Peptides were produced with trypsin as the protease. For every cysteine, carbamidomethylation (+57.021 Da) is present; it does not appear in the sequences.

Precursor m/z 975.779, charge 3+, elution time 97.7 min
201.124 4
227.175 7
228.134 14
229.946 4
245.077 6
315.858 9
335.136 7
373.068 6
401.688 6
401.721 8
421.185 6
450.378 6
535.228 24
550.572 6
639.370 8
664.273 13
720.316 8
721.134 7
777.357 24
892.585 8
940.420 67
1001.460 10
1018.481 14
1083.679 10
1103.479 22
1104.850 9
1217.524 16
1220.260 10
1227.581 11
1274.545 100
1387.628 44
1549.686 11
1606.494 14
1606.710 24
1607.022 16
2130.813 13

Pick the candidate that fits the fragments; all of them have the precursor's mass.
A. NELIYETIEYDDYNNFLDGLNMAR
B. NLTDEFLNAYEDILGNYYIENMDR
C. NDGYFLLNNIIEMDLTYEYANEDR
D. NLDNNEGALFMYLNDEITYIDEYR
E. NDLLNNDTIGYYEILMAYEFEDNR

NLTDEFLNAYEDILGNYYIENMDR, candidate B.

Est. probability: 99%
Identified fragments: 227.175 internal-IL, 228.134 b2, 245.077 internal-DE, 335.136 internal-GNY, 421.185 y3, 535.228 y4, 664.273 y5, 720.316 b6, 777.357 y6, 940.420 y7, 1001.460 b9-NH3, 1018.481 b9, 1103.479 y8, 1217.524 y9, 1274.545 y10, 1387.628 y11